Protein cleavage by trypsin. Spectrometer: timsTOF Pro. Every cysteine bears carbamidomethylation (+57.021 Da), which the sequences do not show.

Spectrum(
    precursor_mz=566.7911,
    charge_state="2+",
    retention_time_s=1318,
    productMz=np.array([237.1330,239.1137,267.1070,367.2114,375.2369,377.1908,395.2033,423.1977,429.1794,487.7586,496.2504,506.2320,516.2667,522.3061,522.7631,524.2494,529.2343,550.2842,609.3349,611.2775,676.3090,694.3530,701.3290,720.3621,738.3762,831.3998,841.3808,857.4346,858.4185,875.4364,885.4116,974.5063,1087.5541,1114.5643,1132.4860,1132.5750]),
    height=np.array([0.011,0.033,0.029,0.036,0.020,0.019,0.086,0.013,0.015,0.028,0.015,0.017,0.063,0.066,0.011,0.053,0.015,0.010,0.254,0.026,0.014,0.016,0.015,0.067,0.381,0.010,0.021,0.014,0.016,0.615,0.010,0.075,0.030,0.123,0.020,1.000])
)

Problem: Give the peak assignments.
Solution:
* 237.1330 = internal VH
* 239.1137 = internal HE-CO
* 267.1070 = internal HE
* 367.2114 = a(4)
* 375.2369 = y(3)
* 377.1908 = b(4)-H2O
* 395.2033 = b(4)
* 423.1977 = internal GVHE
* 487.7586 = y(8)^2+
* 496.2504 = a(5)
* 506.2320 = b(5)-H2O
* 516.2667 = y(9)^2+
* 522.3061 = y(4)
* 524.2494 = b(5)
* 609.3349 = y(5)
* 611.2775 = b(6)
* 720.3621 = y(6)-H2O
* 738.3762 = y(6)
* 841.3808 = b(8)-H2O
* 857.4346 = y(7)-H2O
* 858.4185 = y(7)-NH3
* 875.4364 = y(7)
* 974.5063 = y(8)
* 1132.5750 = precursor

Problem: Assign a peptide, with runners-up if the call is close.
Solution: TGVHESFTVR, almost certain, 99%

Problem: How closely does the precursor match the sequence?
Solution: m/z calculated: 566.7909. Resulting error: +0.3 ppm.

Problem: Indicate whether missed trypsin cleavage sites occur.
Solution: Zero.

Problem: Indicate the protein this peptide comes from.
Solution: Large ribosomal subunit protein bL19 (rplS, P58167), residues 59 to 68.